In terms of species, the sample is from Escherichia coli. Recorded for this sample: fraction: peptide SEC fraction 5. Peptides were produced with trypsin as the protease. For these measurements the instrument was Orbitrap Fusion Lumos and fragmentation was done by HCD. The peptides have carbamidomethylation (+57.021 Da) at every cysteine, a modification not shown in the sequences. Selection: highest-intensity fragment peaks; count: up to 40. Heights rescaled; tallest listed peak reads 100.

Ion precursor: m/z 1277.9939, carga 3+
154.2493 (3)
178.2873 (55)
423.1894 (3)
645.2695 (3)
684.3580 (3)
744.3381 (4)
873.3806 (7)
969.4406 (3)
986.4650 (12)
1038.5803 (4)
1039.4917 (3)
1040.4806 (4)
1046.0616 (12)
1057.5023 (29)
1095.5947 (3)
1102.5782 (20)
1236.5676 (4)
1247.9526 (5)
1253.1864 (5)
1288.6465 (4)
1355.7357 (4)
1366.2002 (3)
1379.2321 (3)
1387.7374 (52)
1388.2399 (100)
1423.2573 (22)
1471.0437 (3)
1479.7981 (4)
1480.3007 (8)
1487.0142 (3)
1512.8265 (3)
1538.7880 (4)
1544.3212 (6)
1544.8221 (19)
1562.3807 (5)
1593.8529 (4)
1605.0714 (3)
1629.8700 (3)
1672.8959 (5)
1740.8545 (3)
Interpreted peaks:
m/z 1102.5782: y10
m/z 1288.6465: y12
m/z 1538.7880: y14
m/z 1046.0616: y20++
m/z 1095.5947: y21++
m/z 1253.1864: y24++
m/z 1387.7374: y27++
m/z 1423.2573: y28++
m/z 1479.7981: y29++
m/z 1544.3212: y30++
m/z 1593.8529: y31++
m/z 645.2695: b6
m/z 744.3381: b7
m/z 873.3806: b8
m/z 986.4650: b9
m/z 1057.5023: b10
m/z 1740.8545: b17
m/z 1038.5803: y10-CH4SO
m/z 1355.7357: y27-CH4SO++
m/z 1379.2321: y27-NH3++
m/z 969.4406: b9-NH3
m/z 1039.4917: b10-H2O
m/z 1040.4806: b10-NH3
m/z 1388.2399: y27++ iso1
m/z 1480.3007: y29++ iso1
m/z 1544.8221: y30++ iso1
Candidate: ACLNDAVELAPGDTTLVPTGLAIHIADPSLAAM[Oxidation]MLPR isolated at M+1
Conf.: 0.90
Close rivals: none
Mods: oxidation on M33
Chemical formula: C166H276N44O53S3
Calculated mass: 3829.9417 Da
Share of listed intensity explained: 77%
Bonds covered: 11 of 36
Precursor neutral mass: 3830.960 Da (M+1 peak)
Residues the ladder does not order: A1-A6, P11-D13, T14-L16, P18-I23, H24-I25, A26-D27, P28-R37